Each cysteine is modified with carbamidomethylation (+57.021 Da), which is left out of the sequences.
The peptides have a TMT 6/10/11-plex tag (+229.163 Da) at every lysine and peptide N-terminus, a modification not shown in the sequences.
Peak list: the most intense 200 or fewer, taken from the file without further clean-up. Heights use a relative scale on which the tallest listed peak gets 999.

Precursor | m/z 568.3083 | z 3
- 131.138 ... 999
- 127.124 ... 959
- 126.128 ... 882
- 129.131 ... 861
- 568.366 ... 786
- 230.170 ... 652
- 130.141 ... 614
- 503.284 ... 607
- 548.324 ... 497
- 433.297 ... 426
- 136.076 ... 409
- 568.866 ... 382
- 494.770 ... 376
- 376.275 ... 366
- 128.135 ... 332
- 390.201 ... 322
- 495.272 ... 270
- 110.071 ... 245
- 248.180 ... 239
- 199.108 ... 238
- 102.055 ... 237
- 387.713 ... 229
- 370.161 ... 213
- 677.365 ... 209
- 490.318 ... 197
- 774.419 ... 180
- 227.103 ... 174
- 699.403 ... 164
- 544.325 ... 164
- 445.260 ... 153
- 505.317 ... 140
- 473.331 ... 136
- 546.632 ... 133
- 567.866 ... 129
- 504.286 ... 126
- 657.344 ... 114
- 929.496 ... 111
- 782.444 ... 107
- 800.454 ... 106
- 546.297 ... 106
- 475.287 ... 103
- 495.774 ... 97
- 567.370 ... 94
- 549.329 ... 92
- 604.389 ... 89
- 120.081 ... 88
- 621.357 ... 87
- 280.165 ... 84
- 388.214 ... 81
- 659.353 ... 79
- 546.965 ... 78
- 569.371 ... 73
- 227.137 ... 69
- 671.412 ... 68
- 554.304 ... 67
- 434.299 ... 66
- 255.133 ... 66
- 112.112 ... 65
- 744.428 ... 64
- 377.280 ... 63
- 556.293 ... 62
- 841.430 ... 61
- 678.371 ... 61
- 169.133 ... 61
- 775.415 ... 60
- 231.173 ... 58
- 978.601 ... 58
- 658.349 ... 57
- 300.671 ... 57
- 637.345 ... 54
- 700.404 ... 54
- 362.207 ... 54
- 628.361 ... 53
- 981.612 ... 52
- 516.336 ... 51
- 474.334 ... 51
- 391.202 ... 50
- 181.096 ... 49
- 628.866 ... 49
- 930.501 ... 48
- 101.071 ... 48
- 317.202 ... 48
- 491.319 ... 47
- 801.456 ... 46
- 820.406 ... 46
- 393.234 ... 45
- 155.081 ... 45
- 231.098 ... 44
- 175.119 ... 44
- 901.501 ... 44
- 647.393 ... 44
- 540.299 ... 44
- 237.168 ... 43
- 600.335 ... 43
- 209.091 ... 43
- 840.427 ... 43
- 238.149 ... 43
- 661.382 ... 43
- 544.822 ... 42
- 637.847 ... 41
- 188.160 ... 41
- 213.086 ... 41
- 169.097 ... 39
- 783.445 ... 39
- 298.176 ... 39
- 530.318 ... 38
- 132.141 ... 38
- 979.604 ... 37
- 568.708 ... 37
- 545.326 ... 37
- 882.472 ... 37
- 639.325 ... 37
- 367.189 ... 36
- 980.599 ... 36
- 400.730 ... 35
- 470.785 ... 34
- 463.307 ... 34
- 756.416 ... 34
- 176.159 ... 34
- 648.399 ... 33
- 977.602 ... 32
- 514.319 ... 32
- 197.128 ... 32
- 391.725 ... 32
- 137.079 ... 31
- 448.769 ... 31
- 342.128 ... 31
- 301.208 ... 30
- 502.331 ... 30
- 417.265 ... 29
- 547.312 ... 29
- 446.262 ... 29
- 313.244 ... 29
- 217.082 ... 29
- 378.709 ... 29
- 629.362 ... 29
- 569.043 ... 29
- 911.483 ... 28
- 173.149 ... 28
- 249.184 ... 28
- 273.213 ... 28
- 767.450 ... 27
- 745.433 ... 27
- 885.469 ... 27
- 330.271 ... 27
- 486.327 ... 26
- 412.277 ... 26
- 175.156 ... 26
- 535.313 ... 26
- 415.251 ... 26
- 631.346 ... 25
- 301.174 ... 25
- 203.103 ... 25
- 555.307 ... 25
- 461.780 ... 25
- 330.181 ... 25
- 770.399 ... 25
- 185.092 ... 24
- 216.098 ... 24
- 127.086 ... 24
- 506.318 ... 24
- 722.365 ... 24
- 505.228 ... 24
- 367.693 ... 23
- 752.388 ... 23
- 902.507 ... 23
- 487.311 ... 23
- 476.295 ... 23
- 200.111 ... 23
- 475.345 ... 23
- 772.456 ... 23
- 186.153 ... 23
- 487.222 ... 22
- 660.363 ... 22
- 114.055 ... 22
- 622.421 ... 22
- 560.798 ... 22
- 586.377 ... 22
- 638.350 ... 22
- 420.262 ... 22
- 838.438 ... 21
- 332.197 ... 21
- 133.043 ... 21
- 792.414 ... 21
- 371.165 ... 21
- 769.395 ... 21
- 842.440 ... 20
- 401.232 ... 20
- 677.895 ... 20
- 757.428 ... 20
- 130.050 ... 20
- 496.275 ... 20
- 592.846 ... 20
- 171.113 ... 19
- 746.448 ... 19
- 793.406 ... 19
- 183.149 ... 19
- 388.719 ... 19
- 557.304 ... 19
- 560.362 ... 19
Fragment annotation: y1 +K = 376.28, y2 +G = 433.30, y3 +N(deam) = 548.32, y4 +E = 677.37, y5 +P = 774.42, y5++ = 387.71, b1 +C = 390.20, b2 +L = 503.28, b3 +P = 600.34, b4 +V = 699.40, b5 +T = 800.45, b6 +E = 929.50, y4-H2O = 659.35, y4-H2O++ = 330.18, y5-H2O = 756.42, y5-H2O++ = 378.71, b5-H2O = 782.44, b6-H2O = 911.48, a1 = 362.21, a2 = 475.29, a4 = 671.41, a5 = 772.46, a6 = 901.50, int(PVT-H2O) = 280.17, int(PVT) = 298.18, int(PEN(deam)) = 342.13, imm. E = 102.06, imm. C(cam) = 133.04, whole tag = 230.17, tag reporter = 126.13, tag reporter = 127.12, tag reporter = 128.14, tag reporter = 129.13, tag reporter = 130.14, tag reporter = 131.14, tag reporter M+1 = 132.14, whole tag M+1 = 231.17, y1 M+1 = 377.28, y5++ M+1 = 388.21, y5++ M+2 = 388.72, b1 M+1 = 391.20, y2 M+1 = 434.30, a2 M+1 = 476.30, b2 M+1 = 504.29, y3 M+1 = 549.33, y4 M+1 = 678.37, b4 M+1 = 700.40, b5-H2O M+1 = 783.45, b5 M+1 = 801.46, a6 M+1 = 902.51, b6 M+1 = 930.50
Shortlist:
  CLPVTEPEN(deam)GK - 99%
Modified residues: deamidation on N9 | Chemical formula: C68[13C]8H125N15[15N]2O24S | Monoisotopic mass: 1701.9013 Da | Intensity explained: 53% | Source protein: Complement factor H (CFH, Q28085) | Order not shown by the fragments: none

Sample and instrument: The sample material stems from Bos taurus. The protease here was trypsin. Instrument = Q Exactive.